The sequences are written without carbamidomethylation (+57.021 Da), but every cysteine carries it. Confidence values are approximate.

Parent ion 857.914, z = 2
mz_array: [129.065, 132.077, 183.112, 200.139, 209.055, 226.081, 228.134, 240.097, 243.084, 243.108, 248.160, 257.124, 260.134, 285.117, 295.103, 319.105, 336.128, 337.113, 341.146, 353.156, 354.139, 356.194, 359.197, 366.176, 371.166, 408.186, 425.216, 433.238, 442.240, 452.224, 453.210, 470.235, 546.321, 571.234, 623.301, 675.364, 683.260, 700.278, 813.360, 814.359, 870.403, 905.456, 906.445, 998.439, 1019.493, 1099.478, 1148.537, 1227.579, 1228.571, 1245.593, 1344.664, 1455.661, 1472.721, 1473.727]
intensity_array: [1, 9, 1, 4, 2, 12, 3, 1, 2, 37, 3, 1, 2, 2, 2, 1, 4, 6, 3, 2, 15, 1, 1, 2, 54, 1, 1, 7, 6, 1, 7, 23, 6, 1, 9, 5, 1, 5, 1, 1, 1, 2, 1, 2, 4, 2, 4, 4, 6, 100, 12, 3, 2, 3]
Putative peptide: NQQVPENTEELGQTK (confidence 99%)
Modified residues: none | Chemical formula: C70H115N21O29 | Matched intensity: 87% | Backbone bonds with an ion: 10 of 14 | From protein: THUMP domain-containing protein 1 (THUMPD1, Q9NXG2) | Organism: Homo sapiens | Observed mass: 1713.813 Da | Stretches of unproven order: N1-Q2, T8-E9, G12-Q13, T14-K15
Assignments:
ion	m/z
internal QV-CO	200.139
b2-NH3	226.081
internal QV	228.134
b2	243.108
y2	248.160
internal QQ	257.124
internal PEN	341.146
b3-H2O	353.156
b3-NH3	354.139
internal QQV	356.194
y3-NH3	359.197
b3	371.166
y4	433.238
a4	442.240
b4-H2O	452.224
b4-NH3	453.210
b4	470.235
y5	546.321
internal PENTE	571.234
y11^2+	623.301
y6	675.364
internal PENTEE	700.278
y8	905.456
y9	1019.493
y10	1148.537
y11-H2O	1227.579
y11-NH3	1228.571
y11	1245.593
y12	1344.664
y13	1472.721

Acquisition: Organism: Homo sapiens. Fragmented by HCD.